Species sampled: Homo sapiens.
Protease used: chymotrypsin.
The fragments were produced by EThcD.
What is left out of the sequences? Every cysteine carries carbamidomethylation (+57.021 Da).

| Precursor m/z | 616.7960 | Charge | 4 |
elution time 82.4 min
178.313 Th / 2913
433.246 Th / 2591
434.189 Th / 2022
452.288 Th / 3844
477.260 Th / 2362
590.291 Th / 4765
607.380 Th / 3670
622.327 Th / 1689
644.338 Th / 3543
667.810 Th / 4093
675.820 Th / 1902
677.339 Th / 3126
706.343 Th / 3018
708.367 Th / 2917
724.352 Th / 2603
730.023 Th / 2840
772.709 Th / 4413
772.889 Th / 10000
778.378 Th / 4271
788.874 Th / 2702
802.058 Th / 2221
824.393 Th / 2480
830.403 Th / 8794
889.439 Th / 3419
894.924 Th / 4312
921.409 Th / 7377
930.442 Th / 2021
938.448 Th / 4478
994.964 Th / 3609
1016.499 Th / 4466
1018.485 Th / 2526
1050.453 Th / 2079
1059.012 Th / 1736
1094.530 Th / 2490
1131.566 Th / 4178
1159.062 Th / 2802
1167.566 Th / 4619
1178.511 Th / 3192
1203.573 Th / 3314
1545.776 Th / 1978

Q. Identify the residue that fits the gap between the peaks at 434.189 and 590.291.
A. A residue mass of 156.101, that of arginine (R), matches the observed gap of 156.102.

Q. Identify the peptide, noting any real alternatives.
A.
- DSVDREVAEIRQEDEAEKAAGF: 0.99

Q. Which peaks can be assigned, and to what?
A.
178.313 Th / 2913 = ?
433.246 Th / 2591 = ?
434.189 Th / 2022 = c4
452.288 Th / 3844 = ?
477.260 Th / 2362 = z5
590.291 Th / 4765 = c5
607.380 Th / 3670 = ?
622.327 Th / 1689 = y6
644.338 Th / 3543 = c11^2+
667.810 Th / 4093 = z12^2+
675.820 Th / 1902 = y12^2+
677.339 Th / 3126 = z7
706.343 Th / 3018 = c18^3+
708.367 Th / 2917 = c12^2+
724.352 Th / 2603 = z13^2+
730.023 Th / 2840 = c19^3+
772.709 Th / 4413 = c21^3+
772.889 Th / 10000 = c13^2+
778.378 Th / 4271 = z21^3+
788.874 Th / 2702 = z14^2+
802.058 Th / 2221 = ?
824.393 Th / 2480 = z15^2+
830.403 Th / 8794 = c14^2+
889.439 Th / 3419 = c8
894.924 Th / 4312 = c15^2+
921.409 Th / 7377 = z9
930.442 Th / 2021 = c16^2+
938.448 Th / 4478 = z17^2+
994.964 Th / 3609 = c17^2+
1016.499 Th / 4466 = z18^2+
1018.485 Th / 2526 = c9
1050.453 Th / 2079 = z10
1059.012 Th / 1736 = c18^2+
1094.530 Th / 2490 = c19^2+
1131.566 Th / 4178 = c10
1159.062 Th / 2802 = ?
1167.566 Th / 4619 = ?
1178.511 Th / 3192 = z11
1203.573 Th / 3314 = ?
1545.776 Th / 1978 = ?

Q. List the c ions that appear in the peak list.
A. c4, c5, c8, c9, c10, c11, c12, c13, c14, c15, c16, c17, c18, c19 and c21.

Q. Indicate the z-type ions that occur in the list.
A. z5, z7, z9, z10, z11, z12, z13, z14, z15, z17, z18 and z21.

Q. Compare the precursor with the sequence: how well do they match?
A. Calculation gives m/z 616.7951, hence an error of +1.4 ppm.